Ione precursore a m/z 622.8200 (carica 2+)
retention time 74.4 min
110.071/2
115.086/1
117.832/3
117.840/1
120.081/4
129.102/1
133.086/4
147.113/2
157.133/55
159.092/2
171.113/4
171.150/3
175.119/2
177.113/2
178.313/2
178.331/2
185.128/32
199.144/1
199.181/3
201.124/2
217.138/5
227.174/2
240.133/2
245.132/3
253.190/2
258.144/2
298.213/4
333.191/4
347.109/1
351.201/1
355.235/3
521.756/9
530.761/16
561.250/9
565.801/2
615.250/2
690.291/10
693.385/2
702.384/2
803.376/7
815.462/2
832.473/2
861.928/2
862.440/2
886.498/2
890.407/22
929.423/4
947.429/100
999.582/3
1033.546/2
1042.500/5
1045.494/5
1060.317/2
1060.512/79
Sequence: AIIGSLEC(+125.05)WK (prob. 99%)
Modified residues: N-ethylmaleimide on C8 | Share of listed intensity explained: 84% | Precursor neutral mass: 1243.625 Da
Peak assignments: 129.102: y1-H2O | 147.113: y1 | 157.133: a2 | 159.092: imm W | 171.113: int IG | 185.128: b2 | 199.181: int II-CO | 201.124: int SL | 227.174: int II | 240.133: int IGS-H2O | 258.144: int IGS | 298.213: b3 | 333.191: y2 | 355.235: b4 | 521.756: y8-H2O 2+ | 530.761: y8 2+ | 561.250: y3 | 690.291: y4 | 803.376: y5 | 890.407: y6 | 929.423: y7-H2O | 947.429: y7 | 1042.500: y8-H2O | 1060.512: y8

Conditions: The study's record names Yarrowia lipolytica and Rhodotorula toruloides. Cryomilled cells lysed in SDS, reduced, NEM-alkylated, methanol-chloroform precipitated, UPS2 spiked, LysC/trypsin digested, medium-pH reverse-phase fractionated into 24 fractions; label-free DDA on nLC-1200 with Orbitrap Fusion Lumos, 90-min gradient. Proteolysis: trypsin. Fragment ions were generated by HCD.